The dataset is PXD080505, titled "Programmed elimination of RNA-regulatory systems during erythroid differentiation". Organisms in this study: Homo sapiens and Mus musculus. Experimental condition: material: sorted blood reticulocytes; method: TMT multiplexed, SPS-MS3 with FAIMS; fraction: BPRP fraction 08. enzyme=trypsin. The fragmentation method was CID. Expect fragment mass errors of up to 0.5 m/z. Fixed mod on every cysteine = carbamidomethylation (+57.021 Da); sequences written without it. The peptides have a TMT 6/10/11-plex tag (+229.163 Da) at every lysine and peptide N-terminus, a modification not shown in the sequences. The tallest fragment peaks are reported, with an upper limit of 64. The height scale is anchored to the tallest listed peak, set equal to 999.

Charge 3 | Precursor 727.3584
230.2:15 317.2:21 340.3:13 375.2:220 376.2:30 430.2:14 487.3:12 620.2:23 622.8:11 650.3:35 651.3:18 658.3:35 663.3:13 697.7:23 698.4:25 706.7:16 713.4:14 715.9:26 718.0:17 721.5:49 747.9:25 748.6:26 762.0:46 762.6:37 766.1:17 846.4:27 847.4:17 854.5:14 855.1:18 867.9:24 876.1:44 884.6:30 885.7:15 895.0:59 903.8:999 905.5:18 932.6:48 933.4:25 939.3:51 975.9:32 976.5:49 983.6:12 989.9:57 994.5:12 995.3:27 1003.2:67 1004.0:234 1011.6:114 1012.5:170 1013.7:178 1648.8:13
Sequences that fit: {"SLGYAYVNFQQPADAER with a sodium ion in place of a proton (+21.982 Da) (unlocalised)": 0.40}
Observed mass: 2179.053 Da
Marked peaks:
b14++: 903.8
y3: 375.2
b15++: 939.3
y16++: 932.6
y15++: 876.1
b4: 650.3
y3 13C: 376.2
b6: 884.6
b1: 317.2
b4 13C: 651.3
b6 13C: 885.7
b7: 983.6
b3: 487.3